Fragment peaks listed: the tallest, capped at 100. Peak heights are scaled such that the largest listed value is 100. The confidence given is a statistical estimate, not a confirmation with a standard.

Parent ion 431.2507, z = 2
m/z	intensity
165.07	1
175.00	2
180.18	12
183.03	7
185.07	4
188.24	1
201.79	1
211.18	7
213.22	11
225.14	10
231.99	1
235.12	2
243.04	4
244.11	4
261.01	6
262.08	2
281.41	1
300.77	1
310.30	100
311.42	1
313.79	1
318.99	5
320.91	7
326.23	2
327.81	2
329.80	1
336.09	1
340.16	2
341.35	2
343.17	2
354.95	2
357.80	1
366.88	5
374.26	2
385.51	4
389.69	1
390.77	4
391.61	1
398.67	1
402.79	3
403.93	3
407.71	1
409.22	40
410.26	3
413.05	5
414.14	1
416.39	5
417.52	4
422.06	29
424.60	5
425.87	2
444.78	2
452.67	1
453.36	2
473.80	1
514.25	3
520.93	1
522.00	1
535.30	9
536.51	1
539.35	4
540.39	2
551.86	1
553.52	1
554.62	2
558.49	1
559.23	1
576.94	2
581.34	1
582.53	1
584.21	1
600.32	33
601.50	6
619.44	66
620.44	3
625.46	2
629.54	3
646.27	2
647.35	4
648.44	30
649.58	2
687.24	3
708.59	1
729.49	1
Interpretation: GKGPLSFR, 0.45; KNPLAYR, 0.15
More than one sequence is compatible with the scan.
Observed mass: 860.487 Da
Explained peaks (best match):
- y1, 175.00
- b3-H2O, 225.14
- b3, 243.04
- y5++, 310.30
- b4, 340.16
- y3, 409.22
- y3 isotope, 410.26
- prec-H2O++, 422.06
- b5, 453.36
- y5, 619.44
- y5 isotope, 620.44
- b7, 687.24

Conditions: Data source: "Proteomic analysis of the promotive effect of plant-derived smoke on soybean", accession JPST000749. Recorded for this sample: organism: Glycine max (soybean). Proteins were subjected to digestion with trypsin. The instrument in this experiment was LTQ Orbitrap. MS2 resolution: low (0.5 m/z tolerance).